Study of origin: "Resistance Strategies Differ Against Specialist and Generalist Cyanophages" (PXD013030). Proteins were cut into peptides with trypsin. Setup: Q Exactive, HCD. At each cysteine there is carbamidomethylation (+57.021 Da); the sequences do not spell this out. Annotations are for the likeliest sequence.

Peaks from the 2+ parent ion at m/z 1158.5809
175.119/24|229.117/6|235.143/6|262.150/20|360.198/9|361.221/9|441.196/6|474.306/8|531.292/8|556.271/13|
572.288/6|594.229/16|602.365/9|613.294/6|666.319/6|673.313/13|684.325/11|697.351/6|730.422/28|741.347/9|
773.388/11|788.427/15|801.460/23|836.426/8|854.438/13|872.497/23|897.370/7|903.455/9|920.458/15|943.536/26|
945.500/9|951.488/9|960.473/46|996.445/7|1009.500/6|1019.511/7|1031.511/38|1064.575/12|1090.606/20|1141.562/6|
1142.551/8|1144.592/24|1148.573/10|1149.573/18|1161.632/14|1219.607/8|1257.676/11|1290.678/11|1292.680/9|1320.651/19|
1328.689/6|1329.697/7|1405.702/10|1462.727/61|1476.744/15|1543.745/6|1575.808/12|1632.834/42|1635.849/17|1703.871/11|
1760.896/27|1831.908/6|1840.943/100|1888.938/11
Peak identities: y1+ (175.119), y2+ (262.150), y3+ (361.221), y4+ (474.306), y5+ (602.365), y7+ (730.422), y8+ (801.460), y9+ (872.497), y10+ (943.536), y11+ (1090.606), y12+ (1161.632), y13+ (1290.678), y14+ (1405.702), y15+ (1462.727), y16+ (1575.808), y17+ (1632.834), y18+ (1703.871), y19+ (1760.896), y20+ (1831.908), y21+ (1888.938), b2+ (229.117), b7+ (556.271), b8+ (613.294), b9+ (684.325), b10+ (741.347), b11+ (854.438), y12-NH3+ (1144.592), b9-H2O+ (666.319), b11-H2O+ (836.426), precursor-H2O++ (1149.573)
Top candidate: VEAGAGAGAGIGDEAFAAAGAQLVSR - 99%
Backbone bonds with an ion: 21 of 25
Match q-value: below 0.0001
Precursor neutral mass: 2315.147 Da